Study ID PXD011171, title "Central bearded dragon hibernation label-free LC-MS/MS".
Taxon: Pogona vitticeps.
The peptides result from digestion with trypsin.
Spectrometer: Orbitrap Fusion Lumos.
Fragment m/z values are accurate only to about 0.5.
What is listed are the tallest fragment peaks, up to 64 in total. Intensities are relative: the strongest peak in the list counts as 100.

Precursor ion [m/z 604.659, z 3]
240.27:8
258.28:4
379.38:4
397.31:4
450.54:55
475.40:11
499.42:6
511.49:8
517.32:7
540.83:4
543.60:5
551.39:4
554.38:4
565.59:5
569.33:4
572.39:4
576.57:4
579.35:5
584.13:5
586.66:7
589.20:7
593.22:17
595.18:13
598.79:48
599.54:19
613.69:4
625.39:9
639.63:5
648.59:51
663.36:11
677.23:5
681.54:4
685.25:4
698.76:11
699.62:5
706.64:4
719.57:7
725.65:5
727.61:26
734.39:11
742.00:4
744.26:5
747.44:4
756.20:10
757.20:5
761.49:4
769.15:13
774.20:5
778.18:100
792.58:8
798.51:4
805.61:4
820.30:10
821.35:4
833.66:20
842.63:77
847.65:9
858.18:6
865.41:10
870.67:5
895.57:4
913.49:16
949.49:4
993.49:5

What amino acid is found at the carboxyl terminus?
Arginine, R.

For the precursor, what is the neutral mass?
1810.955 Da = 3 × (m/z − 1.00728).

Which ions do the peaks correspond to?
| m/z | ion |
|---|---|
| 450.54 | y8(2+) |
| 648.59 | y12(2+) |
| 698.76 | y13(2+) +T |
| 727.61 | y14(2+) +G |
| 778.18 | y15(2+) +T |
| 842.63 | y16(2+) +E |
| 517.32 | b5 |
| 913.49 | b9 |
| 833.66 | y16-18(2+) |
| 240.27 | b2-18 |
| 769.15 | b15(2+) or y15-18(2+) |
| 598.79 | p-18(3+) |

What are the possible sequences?
KETGTPLADTPTRPATR
Probability correct: 99%

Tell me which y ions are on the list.
y8, y12, y13, y14, y15 and y16.

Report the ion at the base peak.
The peak at m/z 778.18 is the ion y15(2+), which here means the last 15 residues (TGTPLADTPTRPATR), charge 2+.

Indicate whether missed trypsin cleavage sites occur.
1, namely after K1.